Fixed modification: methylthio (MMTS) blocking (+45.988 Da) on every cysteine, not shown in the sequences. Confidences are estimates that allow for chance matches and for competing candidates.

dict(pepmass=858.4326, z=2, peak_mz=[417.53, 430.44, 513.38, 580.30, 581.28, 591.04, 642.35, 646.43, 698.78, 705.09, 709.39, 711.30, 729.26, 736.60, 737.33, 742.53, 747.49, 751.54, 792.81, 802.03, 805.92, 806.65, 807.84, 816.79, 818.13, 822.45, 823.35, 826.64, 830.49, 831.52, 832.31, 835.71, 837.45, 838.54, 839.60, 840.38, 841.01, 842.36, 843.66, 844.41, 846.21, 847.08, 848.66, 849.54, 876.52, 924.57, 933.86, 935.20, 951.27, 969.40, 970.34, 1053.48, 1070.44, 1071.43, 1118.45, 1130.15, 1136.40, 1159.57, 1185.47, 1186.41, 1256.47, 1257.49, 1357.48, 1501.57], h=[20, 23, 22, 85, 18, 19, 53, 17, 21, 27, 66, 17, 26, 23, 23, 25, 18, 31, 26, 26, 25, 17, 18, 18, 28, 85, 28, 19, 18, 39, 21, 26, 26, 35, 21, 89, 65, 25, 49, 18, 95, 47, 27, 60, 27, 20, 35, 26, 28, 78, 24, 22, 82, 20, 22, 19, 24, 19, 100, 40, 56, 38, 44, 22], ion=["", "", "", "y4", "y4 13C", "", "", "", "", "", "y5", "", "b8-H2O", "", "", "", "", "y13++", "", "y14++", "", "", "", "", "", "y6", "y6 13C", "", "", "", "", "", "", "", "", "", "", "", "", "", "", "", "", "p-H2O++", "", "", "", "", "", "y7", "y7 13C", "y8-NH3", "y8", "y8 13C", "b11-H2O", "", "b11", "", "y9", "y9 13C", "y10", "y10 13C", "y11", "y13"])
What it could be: {"LTGSTADTFLEYIER": "probable, 90%"}
Modifications: none | Molecular formula: C76H118N18O27 | Theoretical neutral mass: 1714.8414 Da | Precursor error: +5.4 ppm | Share of listed intensity explained: 45% | Cleavages seen: 10 of 14 | Protein match: Small ribosomal subunit protein uS10m (BEMITA_LOCUS3801, A0A9P0EYH3) | Position in protein: 147-161 | Protein's organism: Bemisia tabaci | Stretches of unproven order: G3-S4, Y12-R15

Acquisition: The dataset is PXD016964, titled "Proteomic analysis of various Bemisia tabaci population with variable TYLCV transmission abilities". The sample material stems from Bemisia tabaci. Experimental condition: material: whole adult insects; medium: cotton seedlings. Digest: trypsin. For these measurements the instrument was LTQ Orbitrap Velos. Fragments were measured at unit resolution, so match them within 0.5 m/z.